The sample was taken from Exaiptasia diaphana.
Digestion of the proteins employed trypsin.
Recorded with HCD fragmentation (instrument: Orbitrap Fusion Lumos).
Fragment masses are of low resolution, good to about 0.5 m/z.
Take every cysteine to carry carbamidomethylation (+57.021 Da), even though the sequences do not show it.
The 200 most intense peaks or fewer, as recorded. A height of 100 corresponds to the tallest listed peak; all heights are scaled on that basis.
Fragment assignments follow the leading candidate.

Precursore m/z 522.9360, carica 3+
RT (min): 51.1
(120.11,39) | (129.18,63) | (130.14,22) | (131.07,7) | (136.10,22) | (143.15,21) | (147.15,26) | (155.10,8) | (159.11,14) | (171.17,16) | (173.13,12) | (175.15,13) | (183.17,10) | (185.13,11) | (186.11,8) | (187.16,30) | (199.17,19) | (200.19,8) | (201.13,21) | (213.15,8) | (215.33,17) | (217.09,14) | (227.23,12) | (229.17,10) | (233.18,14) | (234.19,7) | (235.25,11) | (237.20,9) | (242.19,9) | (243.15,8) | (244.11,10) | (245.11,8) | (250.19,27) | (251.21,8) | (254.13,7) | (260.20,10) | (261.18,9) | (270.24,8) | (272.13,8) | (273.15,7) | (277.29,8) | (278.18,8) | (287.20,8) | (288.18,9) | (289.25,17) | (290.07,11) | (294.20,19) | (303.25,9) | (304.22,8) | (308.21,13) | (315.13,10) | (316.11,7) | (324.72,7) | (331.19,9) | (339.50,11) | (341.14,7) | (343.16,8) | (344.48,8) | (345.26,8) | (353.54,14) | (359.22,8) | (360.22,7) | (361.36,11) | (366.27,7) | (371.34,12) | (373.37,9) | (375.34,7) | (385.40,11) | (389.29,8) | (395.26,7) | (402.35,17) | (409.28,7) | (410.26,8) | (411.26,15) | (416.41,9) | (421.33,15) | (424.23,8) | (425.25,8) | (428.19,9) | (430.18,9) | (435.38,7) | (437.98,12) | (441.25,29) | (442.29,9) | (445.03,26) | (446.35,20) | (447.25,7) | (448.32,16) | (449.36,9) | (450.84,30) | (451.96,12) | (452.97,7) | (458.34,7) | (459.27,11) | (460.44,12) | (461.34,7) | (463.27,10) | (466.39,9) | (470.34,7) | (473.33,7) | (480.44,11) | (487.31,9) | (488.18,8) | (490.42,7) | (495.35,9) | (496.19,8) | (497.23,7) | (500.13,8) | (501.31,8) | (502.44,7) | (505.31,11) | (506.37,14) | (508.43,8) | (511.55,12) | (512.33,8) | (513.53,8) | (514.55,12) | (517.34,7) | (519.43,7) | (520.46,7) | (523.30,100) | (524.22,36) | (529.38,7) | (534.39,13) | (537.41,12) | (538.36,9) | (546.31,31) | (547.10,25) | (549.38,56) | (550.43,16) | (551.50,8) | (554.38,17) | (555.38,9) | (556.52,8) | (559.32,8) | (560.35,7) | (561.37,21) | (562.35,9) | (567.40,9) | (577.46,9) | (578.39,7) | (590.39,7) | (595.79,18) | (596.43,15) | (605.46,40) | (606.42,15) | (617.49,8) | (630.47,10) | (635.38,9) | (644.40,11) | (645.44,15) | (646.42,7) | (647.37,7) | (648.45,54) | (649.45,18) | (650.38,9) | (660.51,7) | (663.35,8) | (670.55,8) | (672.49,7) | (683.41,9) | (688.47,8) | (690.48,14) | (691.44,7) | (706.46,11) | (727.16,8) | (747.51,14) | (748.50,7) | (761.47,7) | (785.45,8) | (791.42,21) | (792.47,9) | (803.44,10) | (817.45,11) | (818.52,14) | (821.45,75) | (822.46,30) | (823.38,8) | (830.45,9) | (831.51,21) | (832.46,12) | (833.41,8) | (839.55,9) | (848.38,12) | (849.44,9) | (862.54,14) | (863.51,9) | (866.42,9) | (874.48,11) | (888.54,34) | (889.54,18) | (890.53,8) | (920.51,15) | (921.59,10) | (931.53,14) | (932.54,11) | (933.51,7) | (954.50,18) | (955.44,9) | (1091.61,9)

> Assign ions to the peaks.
{"147.15": "y1 +K", "294.20": "y2 +F", "441.25": "y3 +F", "554.38": "y4 +I", "839.55": "y7 +GDI", "954.50": "y8 +D", "1091.61": "y9 +H", "546.31": "y9++", "278.18": "b2 +NY", "785.45": "b7", "450.84": "b8++ +D", "129.18": "y1-H2O", "250.19": "a2", "120.11": "F immonium", "136.10": "Y immonium", "442.29": "y3 M+1", "955.44": "y8 M+1"}

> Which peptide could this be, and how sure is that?
NYVVHDGDIIFFK
Confidence: 99%

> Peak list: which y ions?
y1, y2, y3, y4, y7, y8 and y9.